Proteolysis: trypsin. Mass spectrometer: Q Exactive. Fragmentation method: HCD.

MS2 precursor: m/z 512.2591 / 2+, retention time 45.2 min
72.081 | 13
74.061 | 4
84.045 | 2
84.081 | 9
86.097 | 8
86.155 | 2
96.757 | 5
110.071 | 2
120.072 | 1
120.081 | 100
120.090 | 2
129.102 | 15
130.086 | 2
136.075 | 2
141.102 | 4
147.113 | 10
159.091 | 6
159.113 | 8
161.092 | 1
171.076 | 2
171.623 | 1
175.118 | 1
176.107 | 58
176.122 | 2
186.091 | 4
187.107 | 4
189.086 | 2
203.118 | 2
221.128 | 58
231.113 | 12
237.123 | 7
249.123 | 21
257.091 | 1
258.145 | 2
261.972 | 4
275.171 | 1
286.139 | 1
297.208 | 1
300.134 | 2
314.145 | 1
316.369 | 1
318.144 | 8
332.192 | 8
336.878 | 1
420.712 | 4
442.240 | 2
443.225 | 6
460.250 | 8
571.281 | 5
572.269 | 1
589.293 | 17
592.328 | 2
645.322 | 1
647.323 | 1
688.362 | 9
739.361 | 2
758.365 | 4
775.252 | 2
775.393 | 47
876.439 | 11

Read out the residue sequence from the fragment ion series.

For the precursor at m/z 512.2591 in charge state 2+, the neutral mass is 1022.504 Da.

y ions in order from the C-terminus, measured from water plus a proton (19.018):
y1 147.113: +128.095 = K
y2 275.171: +128.058 = Q
y3 332.192: +57.021 = G
y4 460.250: +128.058 = Q
y5 589.293: +129.043 = E
y6 688.362: +99.069 = V
y7 775.393: +87.031 = S
y8 876.439: +101.046 = T
Between the last y ion and the whole peptide (MH+): 147.07 = F

The spectrum matches FTSVEQGQK, whose calculated mass is 1022.503 Da.

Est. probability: 0.99
Ion assignments: 72.081 (imm. V) | 74.061 (imm. T) | 84.045 (imm. E-H2O) | 84.081 (imm. K-NH3) | 120.081 (imm. F) | 129.102 (y1-H2O) | 130.086 (y1-NH3) | 147.113 (y1) | 159.113 (int SV-CO) | 161.092 (int TS-CO) | 171.076 (int TS-H2O) | 187.107 (int SV) | 189.086 (int TS) | 221.128 (a2) | 231.113 (b2-H2O) | 249.123 (b2) | 258.145 (y2-NH3) | 275.171 (y2) | 314.145 (int QGQ) | 318.144 (b3-H2O) | 332.192 (y3) | 442.240 (y4-H2O) | 443.225 (y4-NH3) | 460.250 (y4) | 571.281 (y5-H2O) | 572.269 (y5-NH3) | 589.293 (y5) | 688.362 (y6) | 758.365 (y7-NH3) | 775.393 (y7) | 876.439 (y8)